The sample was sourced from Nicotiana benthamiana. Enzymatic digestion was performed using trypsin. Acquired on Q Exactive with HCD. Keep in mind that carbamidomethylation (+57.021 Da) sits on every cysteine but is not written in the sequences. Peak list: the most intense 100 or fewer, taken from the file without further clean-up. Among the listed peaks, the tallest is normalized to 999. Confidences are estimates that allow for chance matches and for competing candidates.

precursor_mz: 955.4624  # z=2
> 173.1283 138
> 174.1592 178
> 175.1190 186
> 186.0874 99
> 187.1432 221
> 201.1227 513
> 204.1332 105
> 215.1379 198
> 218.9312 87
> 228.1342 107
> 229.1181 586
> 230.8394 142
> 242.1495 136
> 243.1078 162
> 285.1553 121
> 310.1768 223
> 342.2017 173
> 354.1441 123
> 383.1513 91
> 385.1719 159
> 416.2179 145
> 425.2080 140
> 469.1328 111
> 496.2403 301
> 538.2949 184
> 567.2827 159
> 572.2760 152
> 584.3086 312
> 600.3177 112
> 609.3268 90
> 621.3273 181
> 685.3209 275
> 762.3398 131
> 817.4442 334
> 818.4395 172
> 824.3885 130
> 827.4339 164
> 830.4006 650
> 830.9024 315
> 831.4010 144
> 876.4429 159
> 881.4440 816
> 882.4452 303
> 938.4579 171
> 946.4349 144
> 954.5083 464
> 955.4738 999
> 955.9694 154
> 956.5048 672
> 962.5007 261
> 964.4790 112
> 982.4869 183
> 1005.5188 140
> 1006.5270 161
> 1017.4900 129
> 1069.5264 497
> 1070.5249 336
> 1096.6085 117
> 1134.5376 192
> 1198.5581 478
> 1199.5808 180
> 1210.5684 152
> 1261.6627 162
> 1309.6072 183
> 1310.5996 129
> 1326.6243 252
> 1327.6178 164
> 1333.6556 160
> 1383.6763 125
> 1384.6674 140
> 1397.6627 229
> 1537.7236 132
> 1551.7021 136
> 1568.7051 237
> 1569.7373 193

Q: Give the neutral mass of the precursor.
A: First m/z − 1.00728, then × 2: 1908.910 Da.

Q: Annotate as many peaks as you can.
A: 186.0874 internal NA | 201.1227 a2 | 229.1181 b2 | 243.1078 internal GNA | 285.1553 internal IGN | 310.1768 y2 | 342.2017 b3 | 425.2080 y3 | 496.2403 b5-NH3 | 538.2949 y4 | 567.2827 b6-NH3 | 572.2760 internal PVM(+15.99)LD | 584.3086 b6 | 621.3273 y5-CH4SO | 685.3209 y5 | 817.4442 y7-CH4SO | 824.3885 b8-NH3 | 881.4440 y7 | 882.4452 y7 M+1 | 964.4790 y8-H2O | 982.4869 y8 | 1005.5188 y9-CH4SO | 1006.5270 y9-CH4SO M+1 | 1069.5264 y9 | 1070.5249 y9 M+1 | 1198.5581 y10 | 1309.6072 y11-NH3 | 1310.5996 y11-NH3 M+1 | 1326.6243 y11 | 1327.6178 y11 M+1 | 1333.6556 y12-CH4SO | 1397.6627 y12 | 1551.7021 y14-NH3 | 1568.7051 y14

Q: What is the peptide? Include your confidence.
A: DLIGNAQESTPVM(+15.99)LDYK, probability 0.99